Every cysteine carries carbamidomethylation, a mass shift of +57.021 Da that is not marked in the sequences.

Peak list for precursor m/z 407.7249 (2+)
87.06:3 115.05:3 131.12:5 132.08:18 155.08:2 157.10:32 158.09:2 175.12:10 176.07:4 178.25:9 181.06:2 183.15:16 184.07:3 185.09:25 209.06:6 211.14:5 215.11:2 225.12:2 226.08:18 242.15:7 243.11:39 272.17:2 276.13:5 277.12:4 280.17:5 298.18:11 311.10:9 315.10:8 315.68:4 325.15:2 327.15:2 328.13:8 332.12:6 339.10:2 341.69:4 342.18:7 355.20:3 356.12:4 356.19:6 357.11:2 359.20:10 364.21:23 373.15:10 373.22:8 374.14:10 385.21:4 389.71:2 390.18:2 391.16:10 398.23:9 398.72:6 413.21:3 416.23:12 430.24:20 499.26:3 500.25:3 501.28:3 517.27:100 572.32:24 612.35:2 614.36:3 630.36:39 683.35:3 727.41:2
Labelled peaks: y1 = 175.12 | y4 = 416.23 | y5 = 517.27 | y6 = 630.36 | y6^2 = 315.68 | y7 = 727.41 | y7^2 = 364.21 | b2 = 185.09 | b3 = 298.18 | y1-17 = 158.09 | y5-18 = 499.26 | y5-17 = 500.25 | y6-18 = 612.35 | y7-18^2 = 355.20 | b3-18 = 280.17 | a2 = 157.10 | parent-18^2 = 398.72 | int PG = 155.08 | int PI-28 = 183.15 | int PI = 211.14
Interpretation: SPITPGSR
Confidence: 0.80
Close rivals: SPLLNDR, 0.15
More than one peptide fits the precursor and some of the fragments.
Observed mass: 813.435 Da

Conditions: Sample species: Homo sapiens. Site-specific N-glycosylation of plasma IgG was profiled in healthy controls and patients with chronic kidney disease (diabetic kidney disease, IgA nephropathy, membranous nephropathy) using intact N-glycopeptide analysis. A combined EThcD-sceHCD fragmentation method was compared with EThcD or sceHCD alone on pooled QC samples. Conditions of this sample: material: blood plasma IgG; clinical group: healthy control. Enzyme: trypsin. Data were collected with HCD fragmentation on Orbitrap Fusion Lumos.